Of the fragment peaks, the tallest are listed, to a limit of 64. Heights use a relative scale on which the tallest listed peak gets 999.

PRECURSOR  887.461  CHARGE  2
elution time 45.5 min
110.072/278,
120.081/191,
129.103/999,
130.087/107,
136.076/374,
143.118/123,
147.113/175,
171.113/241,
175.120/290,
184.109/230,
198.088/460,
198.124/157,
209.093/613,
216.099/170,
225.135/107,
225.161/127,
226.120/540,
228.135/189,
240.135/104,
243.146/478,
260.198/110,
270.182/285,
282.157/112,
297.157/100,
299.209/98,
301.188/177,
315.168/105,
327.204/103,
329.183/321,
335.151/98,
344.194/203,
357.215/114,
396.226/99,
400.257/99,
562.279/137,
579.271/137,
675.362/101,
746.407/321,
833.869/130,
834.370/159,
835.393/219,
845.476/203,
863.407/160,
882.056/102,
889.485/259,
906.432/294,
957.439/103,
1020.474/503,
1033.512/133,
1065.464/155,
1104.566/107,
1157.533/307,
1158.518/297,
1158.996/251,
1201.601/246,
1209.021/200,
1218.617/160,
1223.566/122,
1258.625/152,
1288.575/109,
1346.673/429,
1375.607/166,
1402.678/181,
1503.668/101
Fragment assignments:
mz,ion
147.113,y1 +K
260.198,y2 +L
746.407,y7
845.476,y8 +V
1104.566,y10 +C(cam)V
1218.617,y11 +N
1346.673,y13 +GA
216.099,b3 +GSA
329.183,b4 +L
129.103,y1-H2O
130.087,y1-NH3
1201.601,y11-NH3
198.088,b3-H2O
301.188,a4
228.135,int(VGA)
270.182,int(LVG)
Peptide candidates:
  GSALVGANC(cam)VVGNSVELK (99%)
Mods: carbamidomethylation on C9
Chemical formula: C74H128N22O26S
Theoretical neutral mass: 1772.9091 Da
Explained intensity: 32%
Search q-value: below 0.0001
Probably mixed in: NKTGEGC(cam)FVYQSMHNAC(cam)LNLC(cam)R, 3+, precursor 887.06. Ions: y1 175.120, b2 243.146, y2 335.151, b3 344.194, y4 562.279, y5 675.362, y6 835.393, y7 906.432, y8 1020.474, y9 1157.533, y10 1288.575, y11 1375.607, y12 1503.668

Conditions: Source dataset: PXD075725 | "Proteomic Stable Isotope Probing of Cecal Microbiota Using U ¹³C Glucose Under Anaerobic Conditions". Sample details: organism: mouse cecal microbiota; treatment: 100% U-13C glucose labelling; medium: deoxygenated M9 medium with 0.3 g/L sodium thioglycolate; setting: anaerobic incubation. For digestion, trypsin was used. The instrument was Orbitrap Fusion Lumos, and the fragmentation method was HCD.